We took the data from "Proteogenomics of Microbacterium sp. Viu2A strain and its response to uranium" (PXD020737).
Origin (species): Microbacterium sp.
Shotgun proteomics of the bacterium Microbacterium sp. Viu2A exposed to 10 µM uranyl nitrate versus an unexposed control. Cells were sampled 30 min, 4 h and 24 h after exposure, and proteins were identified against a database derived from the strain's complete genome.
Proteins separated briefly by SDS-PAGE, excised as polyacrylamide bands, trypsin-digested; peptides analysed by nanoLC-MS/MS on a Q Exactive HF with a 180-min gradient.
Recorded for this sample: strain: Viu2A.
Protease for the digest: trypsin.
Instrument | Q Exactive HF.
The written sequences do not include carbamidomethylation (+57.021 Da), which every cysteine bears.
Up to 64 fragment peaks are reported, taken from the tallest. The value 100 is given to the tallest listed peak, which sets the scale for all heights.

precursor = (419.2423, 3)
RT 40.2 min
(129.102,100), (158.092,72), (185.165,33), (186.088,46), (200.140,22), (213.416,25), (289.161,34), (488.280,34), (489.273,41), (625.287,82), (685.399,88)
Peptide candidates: {"NASGKLPVSIGGR": "90%"}
PTMs: none
Calculated mass: 1254.7044 Da
Error: +0.5 ppm
Bond coverage: 4 of 12
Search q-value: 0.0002
Residues the ladder does not order: N1-A2, S3-L6, P7-V8, S9-I10, G11-R13
Labelled peaks:
y_7 685.399
a_2 158.092
b_2 186.088
y_5 489.273
y_3 289.161